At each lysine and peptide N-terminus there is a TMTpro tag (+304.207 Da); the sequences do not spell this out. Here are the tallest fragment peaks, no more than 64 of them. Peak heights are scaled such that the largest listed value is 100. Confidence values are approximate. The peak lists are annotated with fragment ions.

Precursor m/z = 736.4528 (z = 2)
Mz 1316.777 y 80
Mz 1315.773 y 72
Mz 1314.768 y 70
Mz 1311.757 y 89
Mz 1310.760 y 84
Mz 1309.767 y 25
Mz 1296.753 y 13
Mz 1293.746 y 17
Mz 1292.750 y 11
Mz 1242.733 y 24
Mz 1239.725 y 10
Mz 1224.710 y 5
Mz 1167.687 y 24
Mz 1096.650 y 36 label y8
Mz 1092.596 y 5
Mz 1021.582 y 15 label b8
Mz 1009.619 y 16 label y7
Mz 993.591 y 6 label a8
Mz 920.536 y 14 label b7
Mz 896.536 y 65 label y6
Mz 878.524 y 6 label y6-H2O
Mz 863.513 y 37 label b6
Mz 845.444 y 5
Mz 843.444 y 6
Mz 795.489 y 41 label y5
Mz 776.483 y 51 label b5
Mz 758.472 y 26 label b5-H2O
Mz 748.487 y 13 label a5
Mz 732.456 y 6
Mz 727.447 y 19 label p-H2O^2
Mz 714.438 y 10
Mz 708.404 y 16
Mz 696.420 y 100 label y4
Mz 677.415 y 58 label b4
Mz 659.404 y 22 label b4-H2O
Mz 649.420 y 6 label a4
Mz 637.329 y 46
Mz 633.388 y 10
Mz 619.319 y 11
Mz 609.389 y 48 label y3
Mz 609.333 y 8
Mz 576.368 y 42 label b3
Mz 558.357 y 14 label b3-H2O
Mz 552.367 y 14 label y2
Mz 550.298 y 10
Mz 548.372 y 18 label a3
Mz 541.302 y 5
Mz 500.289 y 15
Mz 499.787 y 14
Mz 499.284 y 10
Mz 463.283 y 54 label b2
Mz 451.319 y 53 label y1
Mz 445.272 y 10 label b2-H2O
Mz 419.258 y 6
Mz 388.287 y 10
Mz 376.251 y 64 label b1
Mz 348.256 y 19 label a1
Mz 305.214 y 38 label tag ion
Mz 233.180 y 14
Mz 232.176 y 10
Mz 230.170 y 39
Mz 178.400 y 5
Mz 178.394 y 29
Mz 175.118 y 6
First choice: ASITVSGTK
Estimated probability: 0.99
Other candidates: none
Chemical formula: C52[13C]14H116N12[15N]4O20
Matched intensity: 52%
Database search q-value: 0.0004
Taxon: Saccharomyces cerevisiae
Residues the ladder does not order: none

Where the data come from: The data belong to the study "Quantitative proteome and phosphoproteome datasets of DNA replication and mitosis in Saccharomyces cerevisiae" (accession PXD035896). Sample from Saccharomyces cerevisiae. Sample conditions: strain: W303; material: cells; genotype: wild type; medium: YEPD (yeast extract, peptone, glucose); method: TMT isobaric labelling. Protease for the digest: trypsin. The fragments were produced by HCD.